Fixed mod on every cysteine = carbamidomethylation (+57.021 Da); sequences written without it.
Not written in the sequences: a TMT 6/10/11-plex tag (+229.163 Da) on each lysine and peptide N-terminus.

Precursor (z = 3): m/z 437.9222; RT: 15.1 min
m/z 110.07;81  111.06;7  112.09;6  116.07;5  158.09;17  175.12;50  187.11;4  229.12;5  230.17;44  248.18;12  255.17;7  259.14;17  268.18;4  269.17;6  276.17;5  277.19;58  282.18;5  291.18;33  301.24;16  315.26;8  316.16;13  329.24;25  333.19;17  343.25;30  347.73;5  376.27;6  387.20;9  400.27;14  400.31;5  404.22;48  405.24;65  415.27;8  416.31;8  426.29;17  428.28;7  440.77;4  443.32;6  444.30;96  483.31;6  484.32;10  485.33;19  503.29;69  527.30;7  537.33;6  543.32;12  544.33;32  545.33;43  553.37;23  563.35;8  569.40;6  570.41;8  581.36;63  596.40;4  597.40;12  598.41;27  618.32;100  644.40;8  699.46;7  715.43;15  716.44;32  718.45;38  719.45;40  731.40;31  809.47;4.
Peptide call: LTHLDVAGTR
Chance of being right: 99%
Formula: C54[13C]4H99N16[15N]O17; Calculated mass: 1310.7509 Da; Explained intensity: 63%; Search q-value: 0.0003; Order not fixed by the main ion series: none
Fragment assignments:
mz,ion
110.07,immonium H
112.09,immonium R-NH3
158.09,y1-NH3
175.12,y1
229.12,int LD
230.17,intact tag
259.14,y2-NH3
276.17,y2
282.18,b3-H2O++
291.18,b3++
315.26,a1
316.16,y3-NH3
333.19,y3
343.25,b1
347.73,b4++
387.20,y4-NH3
404.22,y4
405.24,b5++
416.31,a2
426.29,b2-H2O
444.30,b2
503.29,y5
553.37,a3
563.35,b3-H2O
581.36,b3
618.32,y6
731.40,y7
809.47,b5

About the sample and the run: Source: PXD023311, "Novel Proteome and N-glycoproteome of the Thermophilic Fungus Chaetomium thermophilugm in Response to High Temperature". Sampled organism(s): Thermochaetoides thermophila. Enzyme: trypsin. Fragmentation: HCD; instrument: Q Exactive Plus.